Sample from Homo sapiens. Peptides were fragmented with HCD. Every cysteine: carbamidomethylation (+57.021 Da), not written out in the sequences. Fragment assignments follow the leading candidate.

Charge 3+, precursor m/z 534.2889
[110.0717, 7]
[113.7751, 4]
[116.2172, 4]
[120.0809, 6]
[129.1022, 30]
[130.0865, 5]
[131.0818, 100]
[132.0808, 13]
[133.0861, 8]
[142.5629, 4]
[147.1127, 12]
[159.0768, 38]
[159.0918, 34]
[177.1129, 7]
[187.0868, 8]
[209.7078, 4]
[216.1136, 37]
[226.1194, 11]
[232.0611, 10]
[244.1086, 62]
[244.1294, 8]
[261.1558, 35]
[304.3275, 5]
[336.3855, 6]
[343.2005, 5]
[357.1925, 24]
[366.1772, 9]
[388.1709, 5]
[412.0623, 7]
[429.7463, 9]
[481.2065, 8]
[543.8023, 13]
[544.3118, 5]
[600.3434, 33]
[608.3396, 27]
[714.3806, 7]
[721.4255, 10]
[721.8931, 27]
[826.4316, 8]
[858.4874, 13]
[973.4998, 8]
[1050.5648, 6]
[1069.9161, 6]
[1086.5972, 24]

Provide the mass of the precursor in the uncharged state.
1599.845 Da, i.e. (m/z − 1.00728) × 3.

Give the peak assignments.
[(131.0818, "y2++"), (244.1086, "int GW"), (159.0768, "b2"), (216.1136, "int GW-CO"), (261.1558, "y2"), (159.0918, "imm(W)"), (600.3434, "y10++"), (129.1022, "y1-H2O"), (608.3396, "y5"), (721.8931, "y12++"), (1086.5972, "y9"), (357.1925, "int GWL"), (543.8023, "y9++"), (858.4874, "y7"), (147.1127, "y1"), (721.4255, "y6"), (366.1772, "int LDH"), (429.7463, "y7++"), (244.1294, "y2-NH3"), (110.0717, "imm(H)"), (120.0809, "imm(F)"), (130.0865, "y1-NH3")]

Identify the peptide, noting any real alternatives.
SAGWLLDHLSFINK 99%